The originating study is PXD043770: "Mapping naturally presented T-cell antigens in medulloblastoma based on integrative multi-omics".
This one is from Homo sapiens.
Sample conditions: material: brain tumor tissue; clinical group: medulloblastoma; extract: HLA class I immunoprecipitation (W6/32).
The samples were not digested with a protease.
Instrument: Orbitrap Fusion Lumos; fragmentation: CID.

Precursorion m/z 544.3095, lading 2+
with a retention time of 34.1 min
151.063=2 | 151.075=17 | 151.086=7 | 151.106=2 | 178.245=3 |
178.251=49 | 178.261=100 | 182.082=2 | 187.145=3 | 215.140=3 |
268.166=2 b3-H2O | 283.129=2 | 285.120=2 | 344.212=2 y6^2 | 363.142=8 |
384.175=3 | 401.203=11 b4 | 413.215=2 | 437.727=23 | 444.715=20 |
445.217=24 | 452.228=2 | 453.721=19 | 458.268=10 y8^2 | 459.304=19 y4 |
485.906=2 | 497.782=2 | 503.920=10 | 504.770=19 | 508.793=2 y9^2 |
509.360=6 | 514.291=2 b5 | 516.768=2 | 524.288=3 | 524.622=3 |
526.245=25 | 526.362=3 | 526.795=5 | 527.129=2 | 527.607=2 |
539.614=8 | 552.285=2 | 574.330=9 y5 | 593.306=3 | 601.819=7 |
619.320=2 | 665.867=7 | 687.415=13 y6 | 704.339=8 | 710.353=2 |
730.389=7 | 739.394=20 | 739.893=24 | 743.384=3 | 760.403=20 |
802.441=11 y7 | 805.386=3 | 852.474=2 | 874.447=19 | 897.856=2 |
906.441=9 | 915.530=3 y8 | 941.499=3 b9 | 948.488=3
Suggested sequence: ATLDIDGVRK
Assignment confidence: highly likely
Formula: C46H82N14O16
Calculated monoisotopic mass: 1086.6033 Da
Precursor mass error: +1.0 ppm
Backbone bonds with an ion: 7 of 9
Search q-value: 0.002
Protein: Gephyrin (GPHN, Q9NQX3)
Protein's organism: Homo sapiens
Neutral mass: 1086.604 Da